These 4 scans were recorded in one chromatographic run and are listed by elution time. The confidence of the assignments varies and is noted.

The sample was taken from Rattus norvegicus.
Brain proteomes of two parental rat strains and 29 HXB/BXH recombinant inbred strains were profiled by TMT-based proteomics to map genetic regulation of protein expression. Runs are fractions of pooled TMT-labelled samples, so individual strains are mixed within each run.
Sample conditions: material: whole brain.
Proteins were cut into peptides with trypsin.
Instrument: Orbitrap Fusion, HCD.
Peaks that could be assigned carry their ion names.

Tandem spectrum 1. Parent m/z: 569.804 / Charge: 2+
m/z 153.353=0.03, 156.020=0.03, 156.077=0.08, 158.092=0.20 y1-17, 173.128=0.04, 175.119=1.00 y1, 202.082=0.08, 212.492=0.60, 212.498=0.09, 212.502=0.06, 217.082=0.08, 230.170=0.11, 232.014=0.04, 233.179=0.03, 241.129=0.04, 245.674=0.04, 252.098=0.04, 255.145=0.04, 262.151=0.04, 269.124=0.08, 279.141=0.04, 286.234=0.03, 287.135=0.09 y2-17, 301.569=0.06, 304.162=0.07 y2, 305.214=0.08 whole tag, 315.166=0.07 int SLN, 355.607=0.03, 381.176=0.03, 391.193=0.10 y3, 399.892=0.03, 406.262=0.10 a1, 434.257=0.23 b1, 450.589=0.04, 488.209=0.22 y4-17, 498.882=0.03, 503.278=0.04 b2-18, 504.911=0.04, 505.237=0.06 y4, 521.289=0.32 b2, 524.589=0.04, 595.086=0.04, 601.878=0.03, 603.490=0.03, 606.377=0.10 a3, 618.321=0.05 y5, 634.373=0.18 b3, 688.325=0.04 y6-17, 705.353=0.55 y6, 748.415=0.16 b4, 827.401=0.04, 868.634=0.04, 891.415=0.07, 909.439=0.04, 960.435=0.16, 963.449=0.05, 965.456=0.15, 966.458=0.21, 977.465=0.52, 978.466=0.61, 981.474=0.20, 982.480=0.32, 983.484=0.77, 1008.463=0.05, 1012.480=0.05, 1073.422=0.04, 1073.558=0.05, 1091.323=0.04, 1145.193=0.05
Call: [TMTpro]-ESLNSER (0.90)
Modifications: a TMTpro tag on the N-terminus; Protein match: Hamartin (Tsc1, Q9Z136); Species: Rattus norvegicus; Observed mass: 1137.593 Da; Order not fixed by the main ion series: none

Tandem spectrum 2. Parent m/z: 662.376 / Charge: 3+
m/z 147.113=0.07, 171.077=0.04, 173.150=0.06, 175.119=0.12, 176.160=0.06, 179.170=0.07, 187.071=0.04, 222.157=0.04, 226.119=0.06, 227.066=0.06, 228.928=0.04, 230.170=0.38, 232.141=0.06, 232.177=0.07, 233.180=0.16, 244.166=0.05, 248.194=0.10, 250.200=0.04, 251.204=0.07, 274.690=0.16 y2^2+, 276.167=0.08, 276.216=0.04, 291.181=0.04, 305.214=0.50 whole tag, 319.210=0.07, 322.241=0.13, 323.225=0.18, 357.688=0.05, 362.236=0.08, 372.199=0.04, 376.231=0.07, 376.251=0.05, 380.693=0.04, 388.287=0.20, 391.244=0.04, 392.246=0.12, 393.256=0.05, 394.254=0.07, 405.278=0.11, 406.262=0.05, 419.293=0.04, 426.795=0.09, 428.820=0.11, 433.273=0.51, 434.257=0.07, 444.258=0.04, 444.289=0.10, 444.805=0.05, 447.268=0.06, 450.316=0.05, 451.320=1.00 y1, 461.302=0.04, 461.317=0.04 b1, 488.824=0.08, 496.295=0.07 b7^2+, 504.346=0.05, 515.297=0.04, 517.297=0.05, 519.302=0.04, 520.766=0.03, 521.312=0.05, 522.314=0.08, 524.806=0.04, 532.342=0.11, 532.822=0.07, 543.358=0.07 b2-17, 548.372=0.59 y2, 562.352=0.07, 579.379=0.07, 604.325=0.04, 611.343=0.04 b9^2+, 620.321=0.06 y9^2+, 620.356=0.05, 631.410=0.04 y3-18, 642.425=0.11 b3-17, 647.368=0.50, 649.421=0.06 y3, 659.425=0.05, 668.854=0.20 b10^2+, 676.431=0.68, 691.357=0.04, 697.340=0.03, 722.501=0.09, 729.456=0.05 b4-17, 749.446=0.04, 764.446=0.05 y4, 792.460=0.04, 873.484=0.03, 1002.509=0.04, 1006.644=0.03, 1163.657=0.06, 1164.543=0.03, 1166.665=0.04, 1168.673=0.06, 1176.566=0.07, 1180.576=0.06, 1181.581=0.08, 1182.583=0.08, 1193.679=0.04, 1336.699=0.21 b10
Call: [TMTpro]-RVVSTSGTEDTPK[TMTpro] (0.85)
Modifications: a TMTpro tag on the N-terminus and a TMTpro tag on K13; Protein match: Patatin-like phospholipase domain containing 6 (Pnpla6, M0R715); Species: Rattus norvegicus; Observed mass: 1984.106 Da; Order not fixed by the main ion series: V2-S4, T5-G7, T8-E9

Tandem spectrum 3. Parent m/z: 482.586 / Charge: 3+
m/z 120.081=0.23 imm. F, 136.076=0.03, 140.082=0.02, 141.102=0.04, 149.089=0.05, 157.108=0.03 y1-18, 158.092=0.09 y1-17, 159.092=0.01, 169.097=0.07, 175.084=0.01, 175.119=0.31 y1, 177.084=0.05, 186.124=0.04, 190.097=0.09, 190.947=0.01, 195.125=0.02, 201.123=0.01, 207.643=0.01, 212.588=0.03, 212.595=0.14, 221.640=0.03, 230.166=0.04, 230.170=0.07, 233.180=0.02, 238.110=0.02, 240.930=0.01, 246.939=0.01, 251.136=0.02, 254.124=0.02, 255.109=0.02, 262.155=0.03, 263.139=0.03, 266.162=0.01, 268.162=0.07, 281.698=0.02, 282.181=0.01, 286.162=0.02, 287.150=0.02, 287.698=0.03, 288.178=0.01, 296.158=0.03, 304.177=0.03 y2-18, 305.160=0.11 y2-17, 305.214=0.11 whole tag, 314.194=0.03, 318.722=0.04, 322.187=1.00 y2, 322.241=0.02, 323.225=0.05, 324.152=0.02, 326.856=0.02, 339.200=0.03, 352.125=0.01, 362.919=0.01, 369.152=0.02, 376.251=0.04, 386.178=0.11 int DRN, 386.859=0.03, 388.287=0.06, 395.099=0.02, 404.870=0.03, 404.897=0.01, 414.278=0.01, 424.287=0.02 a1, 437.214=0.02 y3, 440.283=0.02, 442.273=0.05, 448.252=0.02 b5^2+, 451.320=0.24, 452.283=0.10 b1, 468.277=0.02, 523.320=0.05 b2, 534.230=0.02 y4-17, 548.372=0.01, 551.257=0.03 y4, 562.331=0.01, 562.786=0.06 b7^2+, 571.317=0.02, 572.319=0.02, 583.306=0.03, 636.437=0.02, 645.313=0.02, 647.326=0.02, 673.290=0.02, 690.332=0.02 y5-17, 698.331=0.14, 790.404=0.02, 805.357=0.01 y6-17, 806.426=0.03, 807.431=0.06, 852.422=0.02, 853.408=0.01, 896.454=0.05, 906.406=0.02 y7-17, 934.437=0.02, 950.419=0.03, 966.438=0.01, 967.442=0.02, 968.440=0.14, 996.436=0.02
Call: [TMTpro]-FATDRNDFR (0.90)
Modifications: a TMTpro tag on the N-terminus; Protein match: RCG43475 (Tomm6, A6JII8); Species: Rattus norvegicus; Observed mass: 1444.736 Da; Order not fixed by the main ion series: T3-R5

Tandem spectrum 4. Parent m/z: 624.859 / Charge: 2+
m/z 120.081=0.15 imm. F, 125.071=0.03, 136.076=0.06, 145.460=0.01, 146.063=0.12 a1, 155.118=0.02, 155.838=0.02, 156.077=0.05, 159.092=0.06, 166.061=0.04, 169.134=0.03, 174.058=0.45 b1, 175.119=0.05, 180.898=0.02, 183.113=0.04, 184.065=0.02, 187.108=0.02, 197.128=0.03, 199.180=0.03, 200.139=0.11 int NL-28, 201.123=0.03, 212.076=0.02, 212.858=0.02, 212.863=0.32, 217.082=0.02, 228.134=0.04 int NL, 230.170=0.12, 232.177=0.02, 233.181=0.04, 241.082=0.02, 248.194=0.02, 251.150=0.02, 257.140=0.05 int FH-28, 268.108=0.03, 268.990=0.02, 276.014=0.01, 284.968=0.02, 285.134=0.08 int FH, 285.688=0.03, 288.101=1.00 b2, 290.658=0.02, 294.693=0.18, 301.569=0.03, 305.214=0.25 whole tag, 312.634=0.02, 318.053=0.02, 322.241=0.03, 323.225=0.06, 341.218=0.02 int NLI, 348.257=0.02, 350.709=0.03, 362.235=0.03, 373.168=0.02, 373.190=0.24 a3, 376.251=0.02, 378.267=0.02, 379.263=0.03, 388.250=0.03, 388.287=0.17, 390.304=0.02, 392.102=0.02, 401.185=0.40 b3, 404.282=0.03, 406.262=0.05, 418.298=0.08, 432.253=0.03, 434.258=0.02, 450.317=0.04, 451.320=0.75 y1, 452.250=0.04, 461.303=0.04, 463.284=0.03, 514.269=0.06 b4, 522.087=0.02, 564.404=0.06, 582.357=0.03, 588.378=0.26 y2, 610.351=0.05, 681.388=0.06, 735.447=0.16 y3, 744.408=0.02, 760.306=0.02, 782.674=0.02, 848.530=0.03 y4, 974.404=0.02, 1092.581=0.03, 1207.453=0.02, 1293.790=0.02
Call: [Acetyl]-MNLIFHK[TMTpro] (0.75)
Observed mass: 1247.703 Da